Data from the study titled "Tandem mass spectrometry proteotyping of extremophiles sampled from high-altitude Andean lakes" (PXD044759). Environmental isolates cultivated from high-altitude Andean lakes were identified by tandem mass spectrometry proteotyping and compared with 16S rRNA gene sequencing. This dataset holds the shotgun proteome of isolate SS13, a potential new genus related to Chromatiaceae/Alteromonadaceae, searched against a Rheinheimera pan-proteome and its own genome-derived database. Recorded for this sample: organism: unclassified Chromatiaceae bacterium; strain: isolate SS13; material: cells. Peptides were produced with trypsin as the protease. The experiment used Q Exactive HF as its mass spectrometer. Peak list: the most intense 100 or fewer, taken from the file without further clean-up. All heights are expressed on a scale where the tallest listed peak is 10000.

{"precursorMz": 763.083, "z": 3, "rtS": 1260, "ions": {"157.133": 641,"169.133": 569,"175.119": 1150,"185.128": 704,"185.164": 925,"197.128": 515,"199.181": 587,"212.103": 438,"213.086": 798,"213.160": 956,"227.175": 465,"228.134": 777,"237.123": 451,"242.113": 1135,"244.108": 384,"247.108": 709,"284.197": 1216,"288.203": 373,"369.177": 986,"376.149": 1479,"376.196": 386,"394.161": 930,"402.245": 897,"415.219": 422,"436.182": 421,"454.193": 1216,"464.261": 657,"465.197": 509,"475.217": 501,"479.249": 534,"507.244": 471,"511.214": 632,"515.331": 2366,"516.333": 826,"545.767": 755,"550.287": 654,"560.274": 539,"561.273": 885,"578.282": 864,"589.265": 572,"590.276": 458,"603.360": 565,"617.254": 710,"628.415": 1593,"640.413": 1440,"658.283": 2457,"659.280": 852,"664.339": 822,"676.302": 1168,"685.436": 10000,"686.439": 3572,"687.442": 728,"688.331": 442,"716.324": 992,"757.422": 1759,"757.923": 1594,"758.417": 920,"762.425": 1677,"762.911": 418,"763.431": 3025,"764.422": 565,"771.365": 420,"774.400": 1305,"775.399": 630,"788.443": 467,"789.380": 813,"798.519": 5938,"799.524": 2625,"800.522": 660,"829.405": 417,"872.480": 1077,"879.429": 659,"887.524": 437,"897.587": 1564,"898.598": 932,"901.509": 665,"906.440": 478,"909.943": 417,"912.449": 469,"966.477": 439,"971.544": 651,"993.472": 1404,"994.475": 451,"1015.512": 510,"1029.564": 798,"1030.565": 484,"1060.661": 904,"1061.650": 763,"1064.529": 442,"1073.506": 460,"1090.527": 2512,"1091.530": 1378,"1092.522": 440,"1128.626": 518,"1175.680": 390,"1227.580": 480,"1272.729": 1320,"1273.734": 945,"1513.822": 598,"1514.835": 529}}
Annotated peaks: 175.119 is y1, 288.203 is y2, 402.245 is y3, 515.331 is y4, 628.415 is y5, 685.436 is y6, 798.519 is y7, 897.587 is y8, 1175.680 is y10, 1272.729 is y11, 757.422 is y14 2+, 394.161 is b3, 507.244 is b4, 578.282 is b5, 774.400 is b7, 1015.512 is b10, 1227.580 is b12, 247.108 is b2-H2O, 376.149 is b3-H2O, 560.274 is b5-H2O, 237.123 is a2, 479.249 is a4, 550.287 is a5, 157.133 is int IA-CO, 169.133 is int PV-CO, 185.128 is int IA, 185.164 is int VL-CO, 197.128 is int PV, 199.181 is int II-CO, 213.086 is int PD, 213.160 is int VL, 227.175 is int II, 228.134 is int IN, 242.113 is int PGS, 284.197 is int LGI, 415.219 is int TEIA, 454.193 is int PGSPD, 475.217 is int PDYV, 617.254 is int PGSPDY, 516.333 is y4 13C, 686.439 is y6 13C, 687.442 is y6 13C2, 757.923 is y14 2+ 13C, 775.399 is b7 13C, 799.524 is y7 13C, 800.522 is y7 13C2, 898.598 is y8 13C, 1273.734 is y11 13C
Sequences that fit:
1) YTEIAPVPGSPDYVLGIINLR 99%
Modified residues: none | Formula: C106H167N25O31 | Monoisotopic mass: 2286.2260 Da | Bond coverage: 15 of 20 | Measured neutral mass: 2286.227 Da | Residues the ladder does not order: Y1-E3, P6-V7, P8-S10